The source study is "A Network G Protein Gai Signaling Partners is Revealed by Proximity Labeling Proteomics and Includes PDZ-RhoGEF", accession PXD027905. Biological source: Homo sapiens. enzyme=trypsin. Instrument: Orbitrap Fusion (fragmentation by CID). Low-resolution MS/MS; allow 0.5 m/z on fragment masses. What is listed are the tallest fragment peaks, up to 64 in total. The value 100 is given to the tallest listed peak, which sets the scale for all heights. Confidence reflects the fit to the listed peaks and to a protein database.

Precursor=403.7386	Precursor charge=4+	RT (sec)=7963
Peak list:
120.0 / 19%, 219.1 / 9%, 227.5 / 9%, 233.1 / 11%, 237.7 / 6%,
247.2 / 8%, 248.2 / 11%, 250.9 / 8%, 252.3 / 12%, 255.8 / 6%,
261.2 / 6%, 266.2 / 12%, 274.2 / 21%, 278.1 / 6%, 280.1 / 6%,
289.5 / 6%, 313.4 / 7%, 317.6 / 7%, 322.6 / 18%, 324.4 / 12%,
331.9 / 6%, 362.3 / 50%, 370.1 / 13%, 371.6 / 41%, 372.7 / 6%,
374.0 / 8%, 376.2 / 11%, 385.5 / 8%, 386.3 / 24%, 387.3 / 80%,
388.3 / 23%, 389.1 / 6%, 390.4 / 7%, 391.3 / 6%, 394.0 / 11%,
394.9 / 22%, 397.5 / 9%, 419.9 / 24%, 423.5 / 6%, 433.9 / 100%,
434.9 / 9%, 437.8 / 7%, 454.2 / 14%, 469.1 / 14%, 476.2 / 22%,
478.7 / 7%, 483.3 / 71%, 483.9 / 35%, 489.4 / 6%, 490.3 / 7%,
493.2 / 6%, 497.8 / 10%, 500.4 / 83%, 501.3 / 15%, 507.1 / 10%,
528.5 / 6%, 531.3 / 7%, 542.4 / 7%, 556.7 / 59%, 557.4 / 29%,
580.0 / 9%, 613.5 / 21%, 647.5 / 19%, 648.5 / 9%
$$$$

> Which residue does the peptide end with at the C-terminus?
The residue is arginine (R).

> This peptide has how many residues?
The peptide is 11 residues long.

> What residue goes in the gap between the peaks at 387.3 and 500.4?
The separation is 113.1, consistent with leucine or isoleucine (L/I) at residue mass 113.1.

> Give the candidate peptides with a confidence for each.
(tmt)-SHFQHVFIIVR
ID confidence: 99%
Competing matches: nothing close

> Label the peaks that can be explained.
274.2 (y2), 387.3 (y3), 500.4 (y4), 250.9 (y4^2), 647.5 (y5), 324.4 (y5^2), 374.0 (y6^2), 580.0 (y9^2), 454.2 (b2), 433.9 (b5^2), 483.3 (b6^2), 556.7 (b7^2), 371.6 (b7^3), 613.5 (b8^2), 120.0 (imm(F)), 388.3 (y3 iso1), 501.3 (y4 iso1)

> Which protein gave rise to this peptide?
Signal-induced proliferation-associated 1-like protein 3 (SIPA1L3, O60292), residues 742 to 752.

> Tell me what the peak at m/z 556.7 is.
You are looking at b7^2 at m/z 556.7, which corresponds to the first 7 residues (SHFQHVF), charge 2+.